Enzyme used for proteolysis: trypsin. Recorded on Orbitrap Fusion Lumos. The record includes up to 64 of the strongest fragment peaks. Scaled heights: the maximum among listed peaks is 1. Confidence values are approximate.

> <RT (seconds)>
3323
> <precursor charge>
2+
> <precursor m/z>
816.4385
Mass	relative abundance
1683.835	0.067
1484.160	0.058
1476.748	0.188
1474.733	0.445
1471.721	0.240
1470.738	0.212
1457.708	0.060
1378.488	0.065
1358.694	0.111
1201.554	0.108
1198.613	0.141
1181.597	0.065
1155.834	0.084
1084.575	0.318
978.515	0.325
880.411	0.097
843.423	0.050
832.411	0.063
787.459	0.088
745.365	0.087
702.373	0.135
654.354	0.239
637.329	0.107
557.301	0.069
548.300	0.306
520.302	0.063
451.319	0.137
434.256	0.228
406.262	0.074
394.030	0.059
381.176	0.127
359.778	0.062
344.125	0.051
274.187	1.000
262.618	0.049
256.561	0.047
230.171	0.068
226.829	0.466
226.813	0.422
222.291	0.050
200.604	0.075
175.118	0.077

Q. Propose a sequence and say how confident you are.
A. [TMTpro]-ENPGIYPPADVR
Probability: 0.99
Not ruled out: n/a

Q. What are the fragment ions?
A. 175.12 is y(1) | 274.19 is y(2) | 381.18 is int PPAD | 406.26 is a(1) | 434.26 is b(1) | 520.30 is a(2) | 548.30 is b(2) | 557.30 is y(5) | 637.33 is y(6)-NH3 | 654.35 is y(6) | 702.37 is b(4) | 978.52 is b(6) | 1084.58 is y(10) | 1181.60 is y(11)-NH3 | 1198.61 is y(11) | 1358.69 is b(10)